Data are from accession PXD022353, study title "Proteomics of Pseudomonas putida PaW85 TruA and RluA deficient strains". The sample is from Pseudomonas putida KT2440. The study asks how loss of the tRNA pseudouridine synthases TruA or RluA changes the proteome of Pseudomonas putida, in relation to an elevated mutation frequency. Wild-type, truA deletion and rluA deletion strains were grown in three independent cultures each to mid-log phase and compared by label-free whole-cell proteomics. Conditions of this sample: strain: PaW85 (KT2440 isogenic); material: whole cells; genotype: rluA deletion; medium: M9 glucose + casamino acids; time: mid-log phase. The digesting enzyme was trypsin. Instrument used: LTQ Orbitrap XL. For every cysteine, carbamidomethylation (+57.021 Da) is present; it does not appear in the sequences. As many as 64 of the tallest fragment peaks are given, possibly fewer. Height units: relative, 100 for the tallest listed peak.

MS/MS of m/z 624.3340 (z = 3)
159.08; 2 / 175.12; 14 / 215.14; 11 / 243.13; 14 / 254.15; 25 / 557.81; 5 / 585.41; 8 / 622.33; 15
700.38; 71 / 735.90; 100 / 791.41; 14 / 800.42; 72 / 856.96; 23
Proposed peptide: GTLEAGVEAELVEELRR
Match probability: 90%
Mods: none | Elemental formula: C79H135N23O29 | Precursor mass error: +0.3 ppm | Share of listed intensity explained: 98% | Bond coverage: 7 of 16 | Precursor neutral mass: 1869.980 Da | Stretches of unproven order: G1-T2, G6-V7, A9-R16
Labelled peaks:
159.08; 2 = b2 / 175.12; 14 = y1 / 215.14; 11 = int TL / 243.13; 14 = int LE / 254.15; 25 = b3-H2O / 557.81; 5 = y9^2 / 585.41; 8 = unknown / 622.33; 15 = y10^2
700.38; 71 = y12^2 / 735.90; 100 = y13^2 / 791.41; 14 = y14-H2O^2 / 800.42; 72 = y14^2 / 856.96; 23 = y15^2